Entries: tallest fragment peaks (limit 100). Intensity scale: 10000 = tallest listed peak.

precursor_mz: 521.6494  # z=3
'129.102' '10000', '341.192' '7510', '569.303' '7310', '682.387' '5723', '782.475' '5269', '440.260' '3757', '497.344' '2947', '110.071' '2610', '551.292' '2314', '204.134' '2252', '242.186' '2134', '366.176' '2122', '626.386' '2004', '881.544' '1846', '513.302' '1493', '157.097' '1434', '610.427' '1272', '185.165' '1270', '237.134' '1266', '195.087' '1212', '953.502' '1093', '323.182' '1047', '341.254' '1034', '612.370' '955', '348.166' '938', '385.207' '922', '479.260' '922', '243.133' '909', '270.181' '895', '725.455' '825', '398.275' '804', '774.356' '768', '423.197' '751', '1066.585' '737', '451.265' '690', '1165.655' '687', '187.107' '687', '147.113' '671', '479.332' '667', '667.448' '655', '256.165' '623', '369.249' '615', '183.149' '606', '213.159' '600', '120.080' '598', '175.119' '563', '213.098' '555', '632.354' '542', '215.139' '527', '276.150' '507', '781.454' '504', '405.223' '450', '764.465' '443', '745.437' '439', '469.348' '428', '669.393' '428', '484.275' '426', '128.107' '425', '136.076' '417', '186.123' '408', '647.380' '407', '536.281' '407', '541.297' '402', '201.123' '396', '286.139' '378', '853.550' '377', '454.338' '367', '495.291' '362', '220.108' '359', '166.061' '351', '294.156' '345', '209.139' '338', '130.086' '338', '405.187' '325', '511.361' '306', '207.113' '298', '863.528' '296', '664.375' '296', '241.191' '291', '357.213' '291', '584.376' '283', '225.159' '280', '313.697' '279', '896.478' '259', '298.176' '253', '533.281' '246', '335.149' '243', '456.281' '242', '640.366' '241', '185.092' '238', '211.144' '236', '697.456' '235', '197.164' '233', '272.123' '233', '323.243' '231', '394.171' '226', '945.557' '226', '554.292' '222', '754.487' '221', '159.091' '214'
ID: [Acetyl]-KVKVLGDVIEVHGK
How sure: probable
Close rivals: none in contention
Intensity explained: 78%; Bonds covered: 12 of 13; Protein: Alpha-crystallin B chain (CRYAB, P02511); Taxon: Homo sapiens; Observed mass: 1561.926 Da
Ion assignments: {"147.113": "y1", "204.134": "y2", "341.192": "y3", "440.260": "y4", "569.303": "y5", "682.387": "y6", "781.454": "y7", "896.478": "y8", "953.502": "y9", "1066.585": "y10", "1165.655": "y11", "647.380": "y12^2", "270.181": "b2", "398.275": "b3", "497.344": "b4", "610.427": "b5", "667.448": "b6", "782.475": "b7", "881.544": "b8", "129.102": "y1-H2O", "130.086": "y1-NH3", "186.123": "y2-H2O", "187.107": "y2-NH3", "323.182": "y3-H2O", "551.292": "y5-H2O", "276.150": "y5-H2O^2", "664.375": "y6-H2O", "479.332": "b4-H2O", "764.465": "b7-H2O", "863.528": "b8-H2O", "242.186": "a2", "469.348": "a4", "853.550": "a8", "185.165": "internal VL-CO", "195.087": "internal HG", "209.139": "internal VH-CO", "213.159": "internal VL", "215.139": "internal IE-CO", "237.134": "internal VH", "243.133": "internal IE", "272.123": "internal GDV", "286.139": "internal LGD", "294.156": "internal VHG", "341.254": "internal KVL", "348.166": "internal EVH-H2O", "366.176": "internal EVH", "385.207": "internal VLGD", "423.197": "internal EVHG", "479.260": "internal IEVH", "110.071": "immonium H"}

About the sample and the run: The sample analysed here came from Homo sapiens. Sample details: clinical group: histologically normal; time: adult; material: heart; extract: SDS-PAGE gel protein fractionation; method: gel fractionation, LTQ Orbitrap Elite; fraction: 18. Fragmented using HCD.